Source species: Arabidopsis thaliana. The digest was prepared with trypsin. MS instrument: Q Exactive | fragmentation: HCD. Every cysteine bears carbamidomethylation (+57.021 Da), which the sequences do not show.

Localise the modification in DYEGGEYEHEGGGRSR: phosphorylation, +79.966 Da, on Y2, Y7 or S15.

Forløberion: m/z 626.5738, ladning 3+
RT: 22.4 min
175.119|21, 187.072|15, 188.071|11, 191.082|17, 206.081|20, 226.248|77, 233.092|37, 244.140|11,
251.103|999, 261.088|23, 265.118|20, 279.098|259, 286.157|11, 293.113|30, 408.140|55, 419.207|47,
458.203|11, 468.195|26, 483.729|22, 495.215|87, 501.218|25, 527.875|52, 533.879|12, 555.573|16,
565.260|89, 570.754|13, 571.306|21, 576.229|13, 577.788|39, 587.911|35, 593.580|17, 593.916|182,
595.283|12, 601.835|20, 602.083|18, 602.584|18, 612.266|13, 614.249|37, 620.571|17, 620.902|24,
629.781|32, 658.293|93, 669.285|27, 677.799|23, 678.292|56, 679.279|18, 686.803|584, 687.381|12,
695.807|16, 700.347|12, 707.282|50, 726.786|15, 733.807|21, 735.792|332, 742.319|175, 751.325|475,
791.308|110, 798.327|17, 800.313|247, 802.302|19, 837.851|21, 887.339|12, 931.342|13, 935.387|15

DYEGGEYEHEGGGRS[Phospho]R, with S15 as the site. y8++ at 468.195, y6+ at 669.285 and y7+ at 798.327 can be matched with the modification on S15, but not with it on Y7. b2+ at 279.098, y13++ at 735.792 and y14++ at 800.313 will fit S15 but will not fit Y2.

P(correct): 99%
Peak labels:
* 175.119 = y1+
* 187.072 = internal EG
* 244.140 = y2-H3PO4+
* 251.103 = a2+
* 261.088 = b2-H2O+
* 265.118 = internal YE-CO
* 279.098 = b2+
* 286.157 = y6-H3PO4++
* 293.113 = internal YE
* 408.140 = b3+
* 419.207 = y8-H3PO4++
* 468.195 = y8++
* 483.729 = y9-H3PO4++
* 533.879 = y14+++
* 565.260 = y10-H3PO4++
* 571.306 = y6-H3PO4+
* 593.916 = p-H3PO4+++
* 612.266 = y5+
* 614.249 = y10++
* 620.571 = p-H2O+++
* 620.902 = p-NH3+++
* 629.781 = y11-H3PO4++
* 658.293 = y12-H3PO4++
* 669.285 = y6+
* 686.803 = y13-H3PO4++
* 700.347 = y7-H3PO4+
* 707.282 = y12++
* 726.786 = y13-H2O++
* 735.792 = y13++
* 751.325 = y14-H3PO4++
* 791.308 = y14-H2O++
* 798.327 = y7+
* 800.313 = y14++
* 935.387 = y8+